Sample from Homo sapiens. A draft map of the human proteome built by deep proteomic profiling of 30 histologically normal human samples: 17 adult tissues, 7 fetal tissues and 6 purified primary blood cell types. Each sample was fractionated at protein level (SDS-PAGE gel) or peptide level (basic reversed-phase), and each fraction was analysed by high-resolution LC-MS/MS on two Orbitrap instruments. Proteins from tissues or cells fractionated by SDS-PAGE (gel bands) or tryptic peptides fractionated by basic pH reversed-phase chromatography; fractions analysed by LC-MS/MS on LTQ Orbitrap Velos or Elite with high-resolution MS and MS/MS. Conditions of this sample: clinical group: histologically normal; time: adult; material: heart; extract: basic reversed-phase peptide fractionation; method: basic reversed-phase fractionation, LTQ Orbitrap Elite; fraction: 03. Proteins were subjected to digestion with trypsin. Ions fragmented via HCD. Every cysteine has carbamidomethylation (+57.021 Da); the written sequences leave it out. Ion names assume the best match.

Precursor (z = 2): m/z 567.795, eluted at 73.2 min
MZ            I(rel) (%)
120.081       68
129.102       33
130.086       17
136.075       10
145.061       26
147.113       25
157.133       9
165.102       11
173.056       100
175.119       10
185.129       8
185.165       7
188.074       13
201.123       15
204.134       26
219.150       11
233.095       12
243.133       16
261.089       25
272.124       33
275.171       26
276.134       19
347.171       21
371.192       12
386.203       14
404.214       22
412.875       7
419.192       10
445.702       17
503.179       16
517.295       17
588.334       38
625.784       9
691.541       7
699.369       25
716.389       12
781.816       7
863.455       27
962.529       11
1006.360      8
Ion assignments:
147.113 y(1)
204.134 y(2)
275.171 y(3)
404.214 y(4)
517.295 y(5)
588.334 y(6)
716.389 y(7)
863.455 y(8)
962.529 y(9)
173.056 b(1)
272.124 b(2)
419.192 b(3)
129.102 y(1)-H2O
130.086 y(1)-NH3
386.203 y(4)-H2O
699.369 y(7)-NH3
145.061 a(1)
157.133 AL-CO internal
185.129 AL internal
243.133 LE internal
276.134 FQ internal
347.171 FQA internal
371.192 LEAG internal
120.081 F immonium
Sequences that fit: {"[+43.0058]-EVFQALEAGK": 0.99}
PTMs: carbamylation on the N-terminus | Intensity explained: 77% | Protein: Xin actin-binding repeat-containing protein 1 (XIRP1, Q702N8) | Position in protein: 698-707 | Observed mass: 1133.575 Da | Residues whose order the peaks leave open: none